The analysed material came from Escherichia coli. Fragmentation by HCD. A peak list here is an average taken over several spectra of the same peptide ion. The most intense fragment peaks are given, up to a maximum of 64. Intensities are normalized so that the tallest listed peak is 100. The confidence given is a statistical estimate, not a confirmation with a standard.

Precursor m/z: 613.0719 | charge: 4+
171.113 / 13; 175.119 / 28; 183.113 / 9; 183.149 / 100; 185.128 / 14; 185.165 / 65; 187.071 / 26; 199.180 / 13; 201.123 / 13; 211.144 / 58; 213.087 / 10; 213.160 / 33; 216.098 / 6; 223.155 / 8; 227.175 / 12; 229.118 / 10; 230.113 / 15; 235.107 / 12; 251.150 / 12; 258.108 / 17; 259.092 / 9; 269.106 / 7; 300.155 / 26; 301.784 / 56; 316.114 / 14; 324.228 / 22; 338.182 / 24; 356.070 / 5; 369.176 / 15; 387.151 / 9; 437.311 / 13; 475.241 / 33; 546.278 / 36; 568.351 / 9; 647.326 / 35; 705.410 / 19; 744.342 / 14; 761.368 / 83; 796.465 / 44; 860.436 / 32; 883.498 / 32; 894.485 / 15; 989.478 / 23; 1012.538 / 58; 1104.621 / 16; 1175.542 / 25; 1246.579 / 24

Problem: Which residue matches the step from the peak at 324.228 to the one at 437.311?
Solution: Delta = 113.083; match: leucine or isoleucine (L/I) (residue mass 113.084).

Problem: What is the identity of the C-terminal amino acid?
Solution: Arginine (R)

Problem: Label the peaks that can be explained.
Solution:
| m/z | ion |
|---|---|
| 175.119 | y1 +R |
| 338.182 | y2 +Y |
| 475.241 | y3 +H |
| 546.278 | y4 +A |
| 647.326 | y5 +T |
| 761.368 | y6 +N |
| 860.436 | y7 +V |
| 989.478 | y8 +E |
| 1175.542 | y10 +GE |
| 1246.579 | y11 +A |
| 211.144 | b2 +PL |
| 324.228 | b3 +L |
| 437.311 | b4 +L |
| 568.351 | b5 +M |
| 705.410 | b6 +H |
| 1104.621 | b10 |
| 744.342 | y6-NH3 |
| 183.149 | a2 |
| 171.113 | internal VA |
| 187.071 | internal GE |
| 199.180 | internal LL-CO |
| 201.123 | internal EV-CO |
| 216.098 | internal NT |
| 223.155 | internal HI-CO |
| 227.175 | internal LL |
| 229.118 | internal EV |
| 230.113 | internal TQ |
| 251.150 | internal HI |
| 258.108 | internal AGE |
| 259.092 | internal EE |
| 269.106 | internal MH |
| 316.114 | internal GEE |
| 387.151 | internal AGEE |

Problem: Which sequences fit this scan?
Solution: PLLLMHITQGVAGEEVNTAHYR
Confidence in the match: 99%

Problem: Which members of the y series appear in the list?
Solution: y1, y2, y3, y4, y5, y6, y7, y8, y10 and y11.